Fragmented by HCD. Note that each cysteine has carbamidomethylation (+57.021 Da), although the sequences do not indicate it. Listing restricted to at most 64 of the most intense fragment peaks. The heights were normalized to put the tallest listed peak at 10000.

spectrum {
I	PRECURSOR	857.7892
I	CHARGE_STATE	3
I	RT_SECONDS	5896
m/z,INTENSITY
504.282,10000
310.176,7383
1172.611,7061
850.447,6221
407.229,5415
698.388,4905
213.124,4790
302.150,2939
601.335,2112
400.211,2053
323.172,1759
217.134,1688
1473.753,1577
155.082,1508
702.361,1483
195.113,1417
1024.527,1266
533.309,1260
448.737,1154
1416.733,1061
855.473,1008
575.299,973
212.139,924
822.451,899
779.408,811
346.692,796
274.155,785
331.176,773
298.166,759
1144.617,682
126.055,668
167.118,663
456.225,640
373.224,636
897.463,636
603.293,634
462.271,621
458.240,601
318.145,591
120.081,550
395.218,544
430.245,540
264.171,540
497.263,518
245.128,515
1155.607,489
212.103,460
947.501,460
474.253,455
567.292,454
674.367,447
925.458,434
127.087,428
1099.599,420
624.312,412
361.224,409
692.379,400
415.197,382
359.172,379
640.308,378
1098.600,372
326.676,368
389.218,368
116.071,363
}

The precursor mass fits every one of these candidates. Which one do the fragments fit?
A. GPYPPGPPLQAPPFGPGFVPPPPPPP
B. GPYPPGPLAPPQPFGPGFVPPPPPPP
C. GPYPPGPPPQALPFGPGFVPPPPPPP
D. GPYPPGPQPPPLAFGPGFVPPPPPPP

Candidate B: GPYPPGPLAPPQPFGPGFVPPPPPPP.

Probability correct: 0.99
Matched peaks: 504.28 (y_5+), 310.18 (y_3+), 1172.61 (b_12+), 850.45 (b_9+), 407.23 (y_4+), 698.39 (y_7+), 213.12 (y_2+), 302.15 (int. PFG), 601.34 (y_6+), 323.17 (int. PPQ), 217.13 (int. PF-CO), 1473.75 (b_15+), 155.08 (b_2+), 195.11 (y_2-H2O+), 533.31 (int. PPGPLA), 1416.73 (b_14+), 822.45 (a_9+), 779.41 (b_8+), 1144.62 (a_12+), 456.23 (int. PFGPG), 603.29 (int. PFGPGF), 462.27 (int. PPGPL), 318.15 (b_3+), 120.08 (imm(F)), 245.13 (int. PF), 212.10 (int. GPG), 947.50 (b_10+), 567.29 (int. PPQPF), 127.09 (a_2+), 1099.60 (y_11+ isotope), 624.31 (int. PPQPFG), 415.20 (b_4+), 359.17 (int. FGPG), 1098.60 (y_11+), 389.22 (y_4-H2O+), 116.07 (y_1+)